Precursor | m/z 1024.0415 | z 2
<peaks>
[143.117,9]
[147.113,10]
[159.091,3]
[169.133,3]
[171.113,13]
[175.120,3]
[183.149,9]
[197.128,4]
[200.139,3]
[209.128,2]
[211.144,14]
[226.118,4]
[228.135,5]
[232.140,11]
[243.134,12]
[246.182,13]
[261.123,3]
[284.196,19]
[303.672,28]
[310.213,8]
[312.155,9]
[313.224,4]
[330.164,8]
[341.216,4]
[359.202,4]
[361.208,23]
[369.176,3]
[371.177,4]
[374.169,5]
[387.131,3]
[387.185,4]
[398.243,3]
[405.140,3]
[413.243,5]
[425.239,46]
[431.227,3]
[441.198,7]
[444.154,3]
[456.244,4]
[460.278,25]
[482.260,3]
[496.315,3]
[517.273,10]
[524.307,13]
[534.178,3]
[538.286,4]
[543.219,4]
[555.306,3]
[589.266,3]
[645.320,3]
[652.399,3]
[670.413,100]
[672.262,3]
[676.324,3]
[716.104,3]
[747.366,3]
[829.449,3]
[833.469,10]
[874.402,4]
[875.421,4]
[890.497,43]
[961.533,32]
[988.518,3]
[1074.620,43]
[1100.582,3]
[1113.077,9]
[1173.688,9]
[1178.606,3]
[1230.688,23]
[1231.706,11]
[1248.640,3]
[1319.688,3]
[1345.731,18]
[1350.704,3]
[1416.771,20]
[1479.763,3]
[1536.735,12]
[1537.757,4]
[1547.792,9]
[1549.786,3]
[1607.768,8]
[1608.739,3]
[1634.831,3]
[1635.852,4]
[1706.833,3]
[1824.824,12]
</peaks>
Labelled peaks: {"y1": 175.120, "y2": 232.140, "y7": 890.497, "y8": 961.533, "b2": 228.135, "b3-NH3": 312.155, "a2": 200.139}
Best hit: VQTAIAM[Oxidation]QQVAEPYIRGR
Probability: 90%
Mods: oxidation on M7 | Chemical formula: C88H147N27O27S | Error: +0.2 ppm | Intensity explained: 13% | Bond coverage: 5 of 17 | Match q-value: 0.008 | Protein: Uridylate kinase (pyrH, Q8DSY1) | Organism: Streptococcus mutans

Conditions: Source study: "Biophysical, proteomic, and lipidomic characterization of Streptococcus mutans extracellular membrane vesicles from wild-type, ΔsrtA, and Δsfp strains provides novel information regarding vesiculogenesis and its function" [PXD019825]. Sampled organism(s): Streptococcus mutans serotype C. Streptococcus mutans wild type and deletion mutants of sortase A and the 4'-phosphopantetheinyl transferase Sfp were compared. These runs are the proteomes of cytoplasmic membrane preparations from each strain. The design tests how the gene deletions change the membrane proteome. The sample: material: cytoplasmic membrane; medium: Terleckyj defined medium; genotype: wild type. The proteins had been digested by trypsin. Mass spectrometer: Q Exactive HF.